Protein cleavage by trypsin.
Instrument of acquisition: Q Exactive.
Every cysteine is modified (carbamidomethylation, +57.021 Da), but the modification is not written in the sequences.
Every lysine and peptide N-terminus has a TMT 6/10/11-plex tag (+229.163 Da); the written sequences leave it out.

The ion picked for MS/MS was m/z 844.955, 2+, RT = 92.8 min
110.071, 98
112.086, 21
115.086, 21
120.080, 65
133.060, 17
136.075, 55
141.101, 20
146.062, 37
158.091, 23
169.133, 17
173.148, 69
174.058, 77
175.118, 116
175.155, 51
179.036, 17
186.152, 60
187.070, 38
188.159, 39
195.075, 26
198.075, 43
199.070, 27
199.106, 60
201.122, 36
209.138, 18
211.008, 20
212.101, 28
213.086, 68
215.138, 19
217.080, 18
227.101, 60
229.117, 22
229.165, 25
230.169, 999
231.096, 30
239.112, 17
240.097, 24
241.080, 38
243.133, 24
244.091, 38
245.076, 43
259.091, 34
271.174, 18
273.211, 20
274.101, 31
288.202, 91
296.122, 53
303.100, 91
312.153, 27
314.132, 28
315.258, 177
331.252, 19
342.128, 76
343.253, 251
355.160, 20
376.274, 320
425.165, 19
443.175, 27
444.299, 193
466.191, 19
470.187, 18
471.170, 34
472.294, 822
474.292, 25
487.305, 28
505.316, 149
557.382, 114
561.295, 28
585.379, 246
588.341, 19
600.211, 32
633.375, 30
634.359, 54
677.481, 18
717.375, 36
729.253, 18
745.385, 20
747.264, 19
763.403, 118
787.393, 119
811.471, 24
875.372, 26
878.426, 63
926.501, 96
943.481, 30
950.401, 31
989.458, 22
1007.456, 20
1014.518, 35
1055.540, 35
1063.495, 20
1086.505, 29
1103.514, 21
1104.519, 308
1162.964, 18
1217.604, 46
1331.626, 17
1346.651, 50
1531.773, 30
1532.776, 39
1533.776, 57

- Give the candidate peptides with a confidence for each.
  LELPEDEEEK [0.99]

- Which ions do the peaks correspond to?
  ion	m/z
int(PE-CO)	199.106
int(EL-CO)	215.138
int(ED-CO)	217.080
int(PE)	227.101
cleaved tag	230.169
int(EE-CO)	231.096
int(EE-H2O)	241.080
int(EL)	243.133
int(ED)	245.076
int(EE)	259.091
a1	315.258
int(PED)	342.128
b1	343.253
y1	376.274
a2	444.299
int(PEDE)	471.170
b2	472.294
y2-H2O	487.305
y2	505.316
a3	557.382
b3	585.379
int(PEDEE)	600.211
y3	634.359
int(PEDEEE)	729.253
y4-H2O	745.385
y4	763.403
b5	811.471
y5	878.426
b6	926.501
y6-H2O	989.458
b7	1055.540
y7-H2O	1086.505
y7	1104.519
y8	1217.604
y9	1346.651

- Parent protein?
  Putative heat shock protein HSP 90-alpha A4 (HSP90AA4P, Q58FG1), residues 257 to 266 (not unique: other genes encoding it, 5).